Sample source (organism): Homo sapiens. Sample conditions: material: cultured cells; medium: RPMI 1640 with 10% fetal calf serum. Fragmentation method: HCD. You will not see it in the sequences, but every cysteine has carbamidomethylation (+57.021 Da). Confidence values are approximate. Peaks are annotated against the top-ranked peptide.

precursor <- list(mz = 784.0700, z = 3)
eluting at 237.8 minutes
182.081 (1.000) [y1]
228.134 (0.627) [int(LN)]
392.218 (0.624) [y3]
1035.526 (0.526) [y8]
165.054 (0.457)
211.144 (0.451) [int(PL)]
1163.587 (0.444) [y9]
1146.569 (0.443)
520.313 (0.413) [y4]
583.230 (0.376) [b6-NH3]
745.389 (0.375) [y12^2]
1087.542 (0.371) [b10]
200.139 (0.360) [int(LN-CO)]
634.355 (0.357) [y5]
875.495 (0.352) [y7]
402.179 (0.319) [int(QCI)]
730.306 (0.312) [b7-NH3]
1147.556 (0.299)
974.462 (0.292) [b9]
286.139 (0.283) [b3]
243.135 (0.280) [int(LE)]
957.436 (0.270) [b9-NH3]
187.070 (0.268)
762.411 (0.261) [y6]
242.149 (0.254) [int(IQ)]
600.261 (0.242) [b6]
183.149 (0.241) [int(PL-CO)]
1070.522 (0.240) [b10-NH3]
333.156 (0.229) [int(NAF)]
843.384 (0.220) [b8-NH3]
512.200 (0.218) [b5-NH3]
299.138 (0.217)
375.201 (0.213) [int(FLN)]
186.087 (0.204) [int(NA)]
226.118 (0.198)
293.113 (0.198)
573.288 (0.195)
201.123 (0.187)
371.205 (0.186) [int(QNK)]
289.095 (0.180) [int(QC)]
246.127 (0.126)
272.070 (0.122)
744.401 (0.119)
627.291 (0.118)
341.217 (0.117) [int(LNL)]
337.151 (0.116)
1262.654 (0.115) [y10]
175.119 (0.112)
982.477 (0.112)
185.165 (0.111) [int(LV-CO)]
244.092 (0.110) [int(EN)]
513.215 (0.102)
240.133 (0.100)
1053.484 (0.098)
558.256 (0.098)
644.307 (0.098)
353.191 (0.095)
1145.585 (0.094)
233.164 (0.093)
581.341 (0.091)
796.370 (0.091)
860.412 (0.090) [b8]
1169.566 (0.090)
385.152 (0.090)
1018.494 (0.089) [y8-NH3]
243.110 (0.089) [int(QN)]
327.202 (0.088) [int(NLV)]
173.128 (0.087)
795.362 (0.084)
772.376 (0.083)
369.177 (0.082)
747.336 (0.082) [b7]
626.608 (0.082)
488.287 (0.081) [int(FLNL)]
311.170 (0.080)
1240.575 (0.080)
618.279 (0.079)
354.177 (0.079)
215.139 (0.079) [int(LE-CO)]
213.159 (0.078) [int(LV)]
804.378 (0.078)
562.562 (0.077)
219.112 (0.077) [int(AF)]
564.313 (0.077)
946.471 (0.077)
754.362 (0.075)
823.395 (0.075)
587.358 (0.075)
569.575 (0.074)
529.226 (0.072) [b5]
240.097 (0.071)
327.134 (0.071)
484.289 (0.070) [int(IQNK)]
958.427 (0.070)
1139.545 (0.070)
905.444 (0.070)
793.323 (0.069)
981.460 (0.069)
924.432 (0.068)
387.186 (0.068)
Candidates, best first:
#1 GDLENAFLNLVQCIQNKPLY isolated at M+1 [strong]
Modified residues: only the fixed ones
Molecular formula: C105H165N27O32S
Monoisotopic mass: 2348.1835 Da
Intensity explained: 65%
Bonds covered: 15 of 19
From protein: Annexin A2 (ANXA2, P07355)